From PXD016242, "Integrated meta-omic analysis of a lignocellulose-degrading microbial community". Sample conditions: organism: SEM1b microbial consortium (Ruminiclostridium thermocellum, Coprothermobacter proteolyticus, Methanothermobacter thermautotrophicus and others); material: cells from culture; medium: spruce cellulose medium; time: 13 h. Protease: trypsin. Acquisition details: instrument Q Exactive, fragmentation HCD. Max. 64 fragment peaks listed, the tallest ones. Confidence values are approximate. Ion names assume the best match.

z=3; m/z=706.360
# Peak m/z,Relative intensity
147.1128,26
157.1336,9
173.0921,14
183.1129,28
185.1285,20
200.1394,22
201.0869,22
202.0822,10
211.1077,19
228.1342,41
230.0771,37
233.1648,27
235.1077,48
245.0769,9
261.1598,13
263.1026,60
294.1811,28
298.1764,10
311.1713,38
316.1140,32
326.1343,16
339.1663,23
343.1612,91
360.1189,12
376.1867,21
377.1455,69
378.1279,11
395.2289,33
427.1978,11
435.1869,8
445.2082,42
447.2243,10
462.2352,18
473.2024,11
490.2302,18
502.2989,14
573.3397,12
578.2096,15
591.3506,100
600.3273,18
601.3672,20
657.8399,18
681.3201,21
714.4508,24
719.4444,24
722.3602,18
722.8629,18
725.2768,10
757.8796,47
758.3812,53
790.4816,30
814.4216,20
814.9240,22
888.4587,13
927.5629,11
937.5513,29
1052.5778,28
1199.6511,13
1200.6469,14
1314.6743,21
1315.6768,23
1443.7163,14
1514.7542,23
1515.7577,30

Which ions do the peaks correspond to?
147.11 (y1+ +K), 294.18 (y2+ +F), 395.23 (y3+ +T), 591.35 (y5+ +PV), 719.44 (y6+ +K), 790.48 (y7+ +A), 937.55 (y8+ +F), 1052.58 (y9+ +D), 1199.65 (y10+ +F), 600.33 (y10++), 1314.67 (y11+ +D), 657.84 (y11++), 1443.72 (y12+ +E), 722.36 (y12++), 1514.75 (y13+ +A), 757.88 (y13++), 814.42 (y14++ +I), 228.13 (b2+ +IN), 343.16 (b3+ +D), 490.23 (b4+ +F), 573.34 (y5-H2O+), 211.11 (b2-NH3+), 326.13 (b3-NH3+), 473.20 (b4-NH3+), 200.14 (a2+), 462.24 (a4+), 157.13 (internal IA-CO), 173.09 (internal AE-CO), 185.13 (internal IA), 201.09 (internal AE), 202.08 (internal ND-CO), 230.08 (internal ND), 233.16 (internal FI-CO), 235.11 (internal DF-CO), 245.08 (internal ED), 261.16 (internal FI), 263.10 (internal DF), 298.18 (internal PVT), 316.11 (internal AED), 376.19 (internal DFI), 377.15 (internal NDF), 378.13 (internal DFD), 447.22 (internal DFIA), 722.86 (y12++ M+1), 758.38 (y13++ M+1), 814.92 (y14++ M+1), 1200.65 (y10+ M+1), 1315.68 (y11+ M+1), 1515.76 (y13+ M+1)

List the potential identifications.
INDFIAEDFDFAKPVTFK
Confidence: very strong